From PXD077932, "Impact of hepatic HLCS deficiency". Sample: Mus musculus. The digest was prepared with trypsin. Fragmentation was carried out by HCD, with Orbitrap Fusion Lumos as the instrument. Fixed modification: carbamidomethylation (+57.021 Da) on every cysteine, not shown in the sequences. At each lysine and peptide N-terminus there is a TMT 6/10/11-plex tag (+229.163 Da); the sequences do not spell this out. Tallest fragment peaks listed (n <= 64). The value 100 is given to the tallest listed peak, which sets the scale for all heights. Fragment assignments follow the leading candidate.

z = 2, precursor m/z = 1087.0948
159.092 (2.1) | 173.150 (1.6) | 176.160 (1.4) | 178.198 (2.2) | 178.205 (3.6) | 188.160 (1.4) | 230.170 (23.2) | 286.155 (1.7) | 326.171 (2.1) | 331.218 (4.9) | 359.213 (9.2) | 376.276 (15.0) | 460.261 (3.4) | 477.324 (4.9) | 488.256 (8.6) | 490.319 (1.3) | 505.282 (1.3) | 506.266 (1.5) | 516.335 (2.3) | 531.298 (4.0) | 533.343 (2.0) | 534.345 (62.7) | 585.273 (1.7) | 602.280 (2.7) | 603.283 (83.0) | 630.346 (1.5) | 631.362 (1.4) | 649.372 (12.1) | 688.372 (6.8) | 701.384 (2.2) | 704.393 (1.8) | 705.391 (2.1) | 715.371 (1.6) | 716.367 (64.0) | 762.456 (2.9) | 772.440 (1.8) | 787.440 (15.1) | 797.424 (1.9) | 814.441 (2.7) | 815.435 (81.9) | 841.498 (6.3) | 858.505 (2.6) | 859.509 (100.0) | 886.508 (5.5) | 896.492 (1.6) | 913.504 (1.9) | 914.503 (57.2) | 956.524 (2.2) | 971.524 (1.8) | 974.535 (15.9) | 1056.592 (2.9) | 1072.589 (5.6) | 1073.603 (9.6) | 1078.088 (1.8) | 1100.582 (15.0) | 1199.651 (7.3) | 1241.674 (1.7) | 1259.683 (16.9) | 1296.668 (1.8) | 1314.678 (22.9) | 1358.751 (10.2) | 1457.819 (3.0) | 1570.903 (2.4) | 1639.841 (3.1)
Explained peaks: y1 376.28; y2 477.32; y3 534.35; y4 649.37; y5 762.46; y6 859.51; y7 974.54; y8 1073.60; y9 1259.68; y9^2 630.35; y10 1358.75; y11 1457.82; y12 1570.90; b1 359.21; b2 488.26; b3 603.28; b4 716.37; b5 815.44; b6 914.50; b7 1100.58; b8 1199.65; b9 1314.68; b12 1639.84; y3-H2O 516.34; y4-H2O 631.36; y6-H2O 841.50; y7-H2O 956.52; y9-H2O 1241.67; b3-H2O 585.27; b5-H2O 797.42; b6-H2O 896.49; b9-H2O 1296.67; a1 331.22; a2 460.26; a4 688.37; a5 787.44; a6 886.51; a7 1072.59; prec-H2O^2 1078.09; VW internal 286.16; DPL internal 326.17; imm W 159.09; cleaved tag 230.17
Candidate: EEDLVVWVDPLDGTK (prob. 0.99)
Modifications: only the fixed ones
Chemical formula: C93[13C]8H159N19[15N]2O31
Monoisotopic mass: 2172.1720 Da
Mass error: +1.4 ppm
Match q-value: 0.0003
Source protein: 3'(2'),5'-bisphosphate nucleotidase 1 (Bpnt1, Q9Z0S1)
Residues: 109-123
Taxon: Mus musculus
Observed mass: 2172.175 Da
Order not fixed by the main ion series: none